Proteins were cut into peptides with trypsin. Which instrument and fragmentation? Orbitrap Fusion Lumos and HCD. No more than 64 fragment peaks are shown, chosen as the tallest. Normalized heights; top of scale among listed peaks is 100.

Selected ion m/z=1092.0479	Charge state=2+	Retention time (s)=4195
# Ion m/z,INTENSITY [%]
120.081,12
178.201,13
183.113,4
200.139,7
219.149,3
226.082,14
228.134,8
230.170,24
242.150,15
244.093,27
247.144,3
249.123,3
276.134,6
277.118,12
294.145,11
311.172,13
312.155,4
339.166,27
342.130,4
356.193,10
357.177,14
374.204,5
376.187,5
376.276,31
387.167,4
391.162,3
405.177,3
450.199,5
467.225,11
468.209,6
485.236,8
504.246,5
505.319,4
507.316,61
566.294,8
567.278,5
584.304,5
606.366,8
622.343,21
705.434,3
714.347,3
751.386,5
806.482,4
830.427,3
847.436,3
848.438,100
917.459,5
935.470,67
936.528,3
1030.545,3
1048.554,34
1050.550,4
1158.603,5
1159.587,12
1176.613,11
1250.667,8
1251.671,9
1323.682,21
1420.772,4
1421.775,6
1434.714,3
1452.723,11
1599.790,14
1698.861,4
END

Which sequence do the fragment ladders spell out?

Precursor m/z = 1092.0479, charge = 2+, neutral mass = 2182.081 Da.

Reading the y ions from the C-terminus, with water plus a proton (19.018) as the start:
y1 376.276: +357.258 = K(+229.16)
y2 507.316: +131.040 = M
y3 622.343: +115.027 = D
y4 751.386: +129.043 = E
y5 848.438: +97.052 = P
y6 935.470: +87.032 = S
y7 1048.554: +113.084 = L/I
y8 1176.613: +128.059 = Q
y9 1323.682: +147.069 = F
y10 1452.723: +129.041 = E
y11 1599.790: +147.067 = F
y12 1698.861: +99.071 = V
What is left from the last y ion to MH+: 484.23 = an unresolved gap

b fragments, read from the N-terminus, starting with one proton (1.007):
b2 244.093: +243.086 = possibly D + Q, or E + N, or G + W
b3 357.177: +113.084 = L/I
b4 485.236: +128.059 = Q
b5 584.304: +99.068 = V

Combined: [243.086]LQVFEFQLSPEDMK(+229.16). These steps give only the mass of each gap. I and L are not distinguished.

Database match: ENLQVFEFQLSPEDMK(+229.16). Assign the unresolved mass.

EN weighs 243.086, for the gap of 243.086.
The whole peptide comes to 2182.082 Da, against 2182.081 measured.

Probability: 0.99
Annotated peaks: 120.081 = Imm-F, 200.139 = internal NL-CO, 219.149 = internal VF-CO, 226.082 = b2-H2O, 228.134 = internal NL, 230.170 = tag ion, 242.150 = internal LQ, 244.093 = b2, 247.144 = internal VF, 249.123 = internal FE-CO, 276.134 = internal FQ, 277.118 = internal FE, 339.166 = b3-H2O, 342.130 = internal PED, 356.193 = internal NLQ, 357.177 = b3, 376.187 = internal VFE, 376.276 = y1, 387.167 = internal EFQ-H2O, 405.177 = internal EFQ, 467.225 = b4-H2O, 468.209 = b4-NH3, 485.236 = b4, 504.246 = internal QVFE, 507.316 = y2, 566.294 = b5-H2O, 567.278 = b5-NH3, 584.304 = b5, 622.343 = y3, 714.347 = b6-NH3, 751.386 = y4, 830.427 = y5-H2O, 848.438 = y5, 917.459 = y6-H2O, 935.470 = y6, 1030.545 = y7-H2O, 1048.554 = y7, 1158.603 = y8-H2O, 1159.587 = y8-NH3, 1176.613 = y8, 1323.682 = y9, 1434.714 = y10-H2O, 1452.723 = y10, 1599.790 = y11, 1698.861 = y12